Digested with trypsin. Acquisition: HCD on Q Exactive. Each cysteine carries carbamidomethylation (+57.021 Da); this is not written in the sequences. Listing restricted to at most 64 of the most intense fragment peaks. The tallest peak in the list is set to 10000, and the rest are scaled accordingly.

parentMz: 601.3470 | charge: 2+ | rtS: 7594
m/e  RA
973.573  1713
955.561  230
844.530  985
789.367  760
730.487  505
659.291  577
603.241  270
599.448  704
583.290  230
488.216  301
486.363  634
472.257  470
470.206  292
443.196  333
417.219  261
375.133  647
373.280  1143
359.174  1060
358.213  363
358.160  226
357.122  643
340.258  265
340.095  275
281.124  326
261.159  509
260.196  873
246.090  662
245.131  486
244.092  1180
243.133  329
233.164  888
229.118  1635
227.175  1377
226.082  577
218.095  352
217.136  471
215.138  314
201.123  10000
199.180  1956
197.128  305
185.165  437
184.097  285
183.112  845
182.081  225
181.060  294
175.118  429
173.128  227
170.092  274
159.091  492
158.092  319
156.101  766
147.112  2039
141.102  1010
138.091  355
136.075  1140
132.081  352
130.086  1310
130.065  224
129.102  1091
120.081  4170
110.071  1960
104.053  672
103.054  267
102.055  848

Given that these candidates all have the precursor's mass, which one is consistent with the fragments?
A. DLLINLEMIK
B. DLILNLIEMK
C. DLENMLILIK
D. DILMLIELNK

C, DLENMLILIK. Matched b and y ions per candidate: 4 for A, 3 for B, 11 for C and 4 for D.

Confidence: near certain, 99%
Labelled peaks: 147.11 y1 | 260.20 y2 | 373.28 y3 | 486.36 y4 | 599.45 y5 | 730.49 y6 | 844.53 y7 | 973.57 y8 | 229.12 b2 | 358.16 b3 | 603.24 b5 | 129.10 y1-H2O | 130.09 y1-NH3 | 955.56 y8-H2O | 201.12 a2 | 199.18 internal LI-CO | 215.14 internal LE-CO | 217.14 internal ML-CO | 218.10 internal NM-CO | 226.08 internal EN-H2O | 227.18 internal LI | 243.13 internal LE | 244.09 internal EN | 245.13 internal ML | 246.09 internal NM | 340.26 internal LIL | 357.12 internal ENM-H2O | 358.21 internal MLI | 359.17 internal NML | 375.13 internal ENM | 472.26 internal NMLI | 488.22 internal LENM | 102.06 imm E | 104.05 imm M